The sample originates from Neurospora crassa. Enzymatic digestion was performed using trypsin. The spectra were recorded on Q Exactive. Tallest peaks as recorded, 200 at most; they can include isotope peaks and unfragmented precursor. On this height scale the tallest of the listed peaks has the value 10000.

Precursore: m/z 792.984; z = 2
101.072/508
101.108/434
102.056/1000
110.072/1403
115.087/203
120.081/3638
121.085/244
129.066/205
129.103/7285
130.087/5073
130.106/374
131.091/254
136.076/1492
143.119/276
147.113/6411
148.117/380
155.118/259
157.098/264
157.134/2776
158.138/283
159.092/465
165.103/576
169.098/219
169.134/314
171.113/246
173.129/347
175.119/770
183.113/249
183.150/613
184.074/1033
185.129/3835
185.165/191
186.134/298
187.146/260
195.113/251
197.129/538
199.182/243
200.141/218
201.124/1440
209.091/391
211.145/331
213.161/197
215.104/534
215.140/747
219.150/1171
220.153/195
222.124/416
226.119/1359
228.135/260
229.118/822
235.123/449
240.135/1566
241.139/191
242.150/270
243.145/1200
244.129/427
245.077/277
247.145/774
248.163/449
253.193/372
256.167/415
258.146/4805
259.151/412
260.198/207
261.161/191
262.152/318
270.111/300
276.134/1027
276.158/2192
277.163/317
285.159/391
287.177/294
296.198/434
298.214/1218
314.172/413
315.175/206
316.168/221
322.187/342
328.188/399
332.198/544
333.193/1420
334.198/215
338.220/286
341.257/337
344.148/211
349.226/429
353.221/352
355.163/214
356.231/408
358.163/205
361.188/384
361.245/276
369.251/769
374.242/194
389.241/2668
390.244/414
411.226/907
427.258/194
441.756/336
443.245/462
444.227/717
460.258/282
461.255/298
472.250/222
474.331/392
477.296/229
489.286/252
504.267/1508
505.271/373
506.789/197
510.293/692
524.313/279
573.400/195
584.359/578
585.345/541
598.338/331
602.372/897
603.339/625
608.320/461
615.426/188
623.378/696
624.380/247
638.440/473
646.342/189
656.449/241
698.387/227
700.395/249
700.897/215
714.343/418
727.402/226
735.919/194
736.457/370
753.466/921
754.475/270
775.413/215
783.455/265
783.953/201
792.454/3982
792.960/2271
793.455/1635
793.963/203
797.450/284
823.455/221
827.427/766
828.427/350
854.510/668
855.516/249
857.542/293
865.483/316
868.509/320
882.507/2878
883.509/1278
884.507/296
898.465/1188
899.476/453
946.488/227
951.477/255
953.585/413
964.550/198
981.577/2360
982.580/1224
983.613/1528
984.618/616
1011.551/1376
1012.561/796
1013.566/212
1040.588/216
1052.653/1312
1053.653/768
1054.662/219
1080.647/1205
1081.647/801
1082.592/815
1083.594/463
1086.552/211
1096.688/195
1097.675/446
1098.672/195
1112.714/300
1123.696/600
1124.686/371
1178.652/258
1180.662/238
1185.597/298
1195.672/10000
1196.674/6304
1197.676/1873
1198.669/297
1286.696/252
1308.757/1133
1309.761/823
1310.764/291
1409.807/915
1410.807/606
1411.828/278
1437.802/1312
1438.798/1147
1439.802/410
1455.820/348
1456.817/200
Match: FVNKLPVVDVLLTK
Confidence: 90%
Modifications: none
Theoretical neutral mass: 1583.9651 Da
Bonds covered: 9 of 13
Protein match: NADH-ubiquinone oxidoreductase 14.8 kDa subunit (nuo14.8, P42114)
Measured neutral mass: 1583.953 Da
Order not fixed by the main ion series: F1-V2, P6-D9
Ions assigned:
129.103 y1-H2O
147.113 y1
130.087 y1-NH3
120.081 imm. F
983.613 y9
333.193 a3
219.150 a2
411.226 int. PVVD
602.372 b5
247.145 b2
623.378 int. PVVDVL
510.293 int. PVVDV
984.618 y9 13C
584.359 b5-H2O
585.345 b5-NH3
248.163 y2
101.108 imm. K
296.198 int. PVV
314.172 int. VVD
356.231 int. NKL
328.188 int. DVL
474.331 y4
361.188 b3
148.117 y1 13C
130.106 y1-H2O 13C
361.245 y3
131.091 y1-NH3 13C
489.286 b4
624.380 int. PVVDVL 13C
121.085 imm. F 13C
472.250 b4-NH3
334.198 a3 13C
315.175 int. VVD 13C
506.789 b9++
1096.688 y10
573.400 y5
220.153 a2 13C
427.258 int. VDVL